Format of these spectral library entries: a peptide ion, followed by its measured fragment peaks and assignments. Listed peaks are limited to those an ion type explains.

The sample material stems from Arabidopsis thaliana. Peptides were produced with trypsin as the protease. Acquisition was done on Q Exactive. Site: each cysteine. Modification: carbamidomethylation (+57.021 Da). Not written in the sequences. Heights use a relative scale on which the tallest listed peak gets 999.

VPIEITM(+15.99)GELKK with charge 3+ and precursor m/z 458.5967
129.1030   955 (y1-H2O)
130.0870   531 (y1-NH3)
147.1140   812 (y1)
169.1350   338 (a2)
197.1290   999 (b2)
275.2100   186 (y2)
340.1890   435 (int(PIE))
388.2930   207 (y3)
425.5740   218 (y11^3+)
453.2700   165 (int(PIEI))
523.7830   161 (y9-H2O^2+)
574.3580   536 (y5)
657.3920   189 (y6-CH4SO)
721.3930   174 (y6)
758.4390   202 (y7-CH4SO)
822.4450   285 (y7)
935.5390   147 (y8)
1000.5740   289 (y9-CH4SO)
1064.5610   216 (y9)
P(correct): 0.99

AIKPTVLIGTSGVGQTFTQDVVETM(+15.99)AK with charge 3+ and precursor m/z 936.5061
120.0820   237 (Imm-F)
129.1030   999 (y1-H2O)
147.1140   174 (y1)
244.1310   312 (int(SGV))
298.1780   198 (int(PTV))
365.1870   177 (y3)
411.2610   231 (int(PTVL))
466.2350   399 (y4)
531.2780   151 (y5-CH4SO)
595.2780   470 (y5)
630.3440   220 (y6-CH4SO)
694.3490   478 (y6)
723.4750   273 (b7)
793.4090   289 (y7)
836.5690   365 (b8)
908.4460   576 (y8)
972.5000   148 (y9-CH4SO)
1036.5031   272 (y9)
1073.5560   342 (y10-CH4SO)
1137.5601   515 (y10)
1220.6210   147 (y11-CH4SO)
1284.6390   341 (y11)
1321.6670   147 (y12-CH4SO)
1385.6660   261 (y12)
1570.7340   179 (y14)
P(correct): 0.99